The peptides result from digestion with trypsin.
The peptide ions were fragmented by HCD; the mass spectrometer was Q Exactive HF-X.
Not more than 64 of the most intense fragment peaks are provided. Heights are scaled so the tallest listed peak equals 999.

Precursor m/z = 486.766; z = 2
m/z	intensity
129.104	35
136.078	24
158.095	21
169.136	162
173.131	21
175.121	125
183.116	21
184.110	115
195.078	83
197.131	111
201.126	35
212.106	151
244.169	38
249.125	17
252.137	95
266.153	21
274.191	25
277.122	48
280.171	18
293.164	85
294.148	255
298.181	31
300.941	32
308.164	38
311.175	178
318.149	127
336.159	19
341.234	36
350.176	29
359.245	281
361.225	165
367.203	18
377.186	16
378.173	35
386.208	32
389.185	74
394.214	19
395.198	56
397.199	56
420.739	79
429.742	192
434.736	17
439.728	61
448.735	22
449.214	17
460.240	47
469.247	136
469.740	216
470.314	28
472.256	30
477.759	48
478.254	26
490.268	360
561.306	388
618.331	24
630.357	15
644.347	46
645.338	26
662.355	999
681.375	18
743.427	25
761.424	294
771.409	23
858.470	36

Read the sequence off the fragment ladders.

Neutral precursor mass: 971.517 Da, from m/z 486.766 at charge 2+.

y ions read from the C-terminal end; the starting point is water plus a proton (19.018):
y1 175.121: +156.103 = R
y2 274.191: +99.070 = V
y3 361.225: +87.034 = S
y4 490.268: +129.043 = E
y5 561.306: +71.038 = A
y6 662.355: +101.049 = T
y7 761.424: +99.069 = V
Last y -> MH+ (whole peptide): 211.10 = maybe N + P; order not shown

From the N-terminus, the b series, with one proton (1.007) as its origin:
b2 212.106: +211.099 = maybe N + P; order not shown
b3 311.175: +99.069 = V

Combined: <211.099>VTAESVR. These steps give only the mass of each gap.

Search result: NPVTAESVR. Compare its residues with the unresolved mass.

The gap of 211.099 is NP, calculated 211.096.
The whole peptide comes to 971.504 Da, against 971.517 measured.

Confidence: secure
Peaks accounted for: 662.355 -> y6, 561.306 -> y5, 490.268 -> y4, 761.424 -> y7, 294.148 -> b3-NH3, 429.742 -> y8²⁺, 311.175 -> b3, 361.225 -> y3, 169.136 -> PV-CO internal, 212.106 -> b2, 175.121 -> y1, 184.110 -> a2, 197.131 -> PV internal, 293.164 -> b3-H2O, 195.078 -> b2-NH3, 420.739 -> y8-H2O²⁺, 395.198 -> b4-NH3, 477.759 -> precursor-H2O²⁺, 644.347 -> y6-H2O, 201.126 -> VT internal, 298.181 -> PVT internal, 472.256 -> y4-H2O, 478.254 -> precursor-NH3²⁺, 274.191 -> y2, 183.116 -> VT-H2O internal, 173.131 -> VT-CO internal, 158.095 -> y1-NH3, 394.214 -> b4-H2O, 280.171 -> PVT-H2O internal